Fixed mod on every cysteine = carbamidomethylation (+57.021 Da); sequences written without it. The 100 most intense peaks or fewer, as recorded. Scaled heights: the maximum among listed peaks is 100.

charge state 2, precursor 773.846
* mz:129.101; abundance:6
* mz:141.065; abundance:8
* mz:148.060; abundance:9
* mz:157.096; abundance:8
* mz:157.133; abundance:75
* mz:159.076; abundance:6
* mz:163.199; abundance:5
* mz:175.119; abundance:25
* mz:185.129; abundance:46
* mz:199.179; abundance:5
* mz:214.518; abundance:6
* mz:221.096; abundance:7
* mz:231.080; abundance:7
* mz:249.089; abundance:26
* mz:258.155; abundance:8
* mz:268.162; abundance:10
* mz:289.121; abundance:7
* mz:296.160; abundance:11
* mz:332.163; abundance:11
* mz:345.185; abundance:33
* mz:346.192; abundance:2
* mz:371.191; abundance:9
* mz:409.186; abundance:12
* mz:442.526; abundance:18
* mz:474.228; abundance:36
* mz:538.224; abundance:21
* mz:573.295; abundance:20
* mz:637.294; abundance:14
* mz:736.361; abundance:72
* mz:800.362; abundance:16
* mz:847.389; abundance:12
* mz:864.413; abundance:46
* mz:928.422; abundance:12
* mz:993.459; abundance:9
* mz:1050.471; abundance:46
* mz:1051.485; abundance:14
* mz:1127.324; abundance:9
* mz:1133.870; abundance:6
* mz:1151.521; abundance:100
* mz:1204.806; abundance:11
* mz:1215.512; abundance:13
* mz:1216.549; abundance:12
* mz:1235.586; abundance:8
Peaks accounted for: 175.119 = y1 | 409.186 = y3 | 538.224 = y4 | 637.294 = y5 | 800.362 = y6 | 928.422 = y7 | 1215.512 = y10 | 185.129 = b2 | 332.163 = b3 | 258.155 = y2-CH4SO | 345.185 = y3-CH4SO | 474.228 = y4-CH4SO | 573.295 = y5-CH4SO | 736.361 = y6-CH4SO | 993.459 = y8-CH4SO | 157.133 = a2 | 346.192 = y3-CH4SO iso1
Proposed sequence: ALM(ox)TGEQYVESM(ox)R
Confidence in the match: near certain, 99%
Modified residues: oxidation on M3 and oxidation on M12
Chemical formula: C63H103N17O24S2
Matched intensity: 51%
Backbone bonds with an ion: 8 of 12
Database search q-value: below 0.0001
Protein: 4-hydroxybutyryl-CoA dehydratase/vinylacetyl-CoA-Delta-isomerase (HMPREF9195_01869, A0AA87NQI7)
Position in protein: 2-14
Order taken from the database: A1-L2, T4-E6, S11-M12

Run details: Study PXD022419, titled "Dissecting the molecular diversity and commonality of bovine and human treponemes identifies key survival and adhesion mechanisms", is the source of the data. Sample details: material: cell pellet. Enzymatic digestion was performed using trypsin. Recorded on Q Exactive.